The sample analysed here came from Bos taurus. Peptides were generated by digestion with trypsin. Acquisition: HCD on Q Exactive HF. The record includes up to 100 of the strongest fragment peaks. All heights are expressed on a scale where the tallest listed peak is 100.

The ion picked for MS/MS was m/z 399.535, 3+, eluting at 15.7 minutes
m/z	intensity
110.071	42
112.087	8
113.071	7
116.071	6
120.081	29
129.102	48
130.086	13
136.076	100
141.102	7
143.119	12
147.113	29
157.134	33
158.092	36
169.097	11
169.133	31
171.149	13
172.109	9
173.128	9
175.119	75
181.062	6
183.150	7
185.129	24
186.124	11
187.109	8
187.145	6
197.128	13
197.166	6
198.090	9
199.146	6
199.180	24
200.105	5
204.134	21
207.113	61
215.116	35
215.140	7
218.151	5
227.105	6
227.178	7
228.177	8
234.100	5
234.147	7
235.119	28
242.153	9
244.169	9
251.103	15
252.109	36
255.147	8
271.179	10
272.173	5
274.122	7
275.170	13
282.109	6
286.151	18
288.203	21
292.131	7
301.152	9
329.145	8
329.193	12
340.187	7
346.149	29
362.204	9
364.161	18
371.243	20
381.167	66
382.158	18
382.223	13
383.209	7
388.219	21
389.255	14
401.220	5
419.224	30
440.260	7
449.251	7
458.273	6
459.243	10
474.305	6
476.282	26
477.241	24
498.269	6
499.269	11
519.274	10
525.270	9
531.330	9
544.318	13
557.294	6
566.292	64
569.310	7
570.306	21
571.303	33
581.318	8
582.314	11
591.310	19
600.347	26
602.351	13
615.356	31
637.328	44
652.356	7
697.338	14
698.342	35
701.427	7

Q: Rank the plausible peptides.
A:
1. HPELEDSTLR: confident

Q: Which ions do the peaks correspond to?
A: 175.119 = y1; 288.203 = y2; 389.255 = y3; 476.282 = y4; 591.310 = y5; 235.119 = b2; 364.161 = b3; 477.241 = b4; 158.092 = y1-NH3; 271.179 = y2-NH3; 371.243 = y3-H2O; 186.124 = y3-H2O++; 458.273 = y4-H2O; 346.149 = b3-H2O; 449.251 = a4; 340.187 = internal PEL; 110.071 = imm(H); 112.087 = imm(R-NH3)

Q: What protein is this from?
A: Plectin (PLEC, A0A3Q1MRS3), residues 652 to 661.

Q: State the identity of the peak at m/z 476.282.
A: m/z 476.282 is y4: the last 4 residues (STLR), charge 1+.

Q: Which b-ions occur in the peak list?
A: b2, b3 and b4.